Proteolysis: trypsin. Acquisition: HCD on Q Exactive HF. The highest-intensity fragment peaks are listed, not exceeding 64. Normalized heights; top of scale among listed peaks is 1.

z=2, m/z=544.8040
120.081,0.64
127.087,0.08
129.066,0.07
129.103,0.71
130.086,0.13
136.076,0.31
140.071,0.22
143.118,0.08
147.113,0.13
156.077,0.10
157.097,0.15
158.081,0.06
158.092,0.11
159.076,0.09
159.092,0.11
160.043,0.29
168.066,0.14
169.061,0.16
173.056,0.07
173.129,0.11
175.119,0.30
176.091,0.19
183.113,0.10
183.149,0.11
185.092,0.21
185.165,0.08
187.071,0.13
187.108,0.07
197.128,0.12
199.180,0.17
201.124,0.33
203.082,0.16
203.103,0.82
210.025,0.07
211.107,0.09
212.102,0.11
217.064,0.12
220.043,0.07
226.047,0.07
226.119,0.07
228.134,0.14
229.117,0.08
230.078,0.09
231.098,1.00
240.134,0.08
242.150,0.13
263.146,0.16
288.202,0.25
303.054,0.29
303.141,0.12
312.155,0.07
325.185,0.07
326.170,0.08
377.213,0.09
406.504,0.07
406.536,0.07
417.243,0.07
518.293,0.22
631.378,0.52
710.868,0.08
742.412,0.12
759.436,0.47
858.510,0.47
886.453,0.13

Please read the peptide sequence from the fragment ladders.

For the precursor at m/z 544.8040 in charge state 2+, the neutral mass is 1087.593 Da.

The y-ion series, read from the C-terminus, with a start of 19.018 (water plus a proton):
y1 175.119: +156.101 = R
y2 288.202: +113.083 = L/I
y3 417.243: +129.041 = E
y4 518.293: +101.050 = T
y5 631.378: +113.085 = L/I
y6 759.436: +128.058 = Q
y7 858.510: +99.074 = V
Subtracting the last y ion from MH+: 230.09 = a gap that fits E + T, or M + V (order open)

Partial sequence: <gap 230.09>VQLTELR. L stands for leucine or isoleucine, which have the same mass.

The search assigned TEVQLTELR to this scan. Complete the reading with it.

The gap of 230.09 is TE, calculated 230.090.
Whole peptide: calculated 1087.587 Da, measured 1087.593.

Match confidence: high
Ion assignments: 158.092 [y1-NH3] | 175.119 [y1] | 203.103 [a2] | 231.098 [b2] | 288.202 [y2] | 312.155 [b3-H2O] | 417.243 [y3] | 518.293 [y4] | 631.378 [y5] | 742.412 [y6-NH3] | 759.436 [y6] | 858.510 [y7]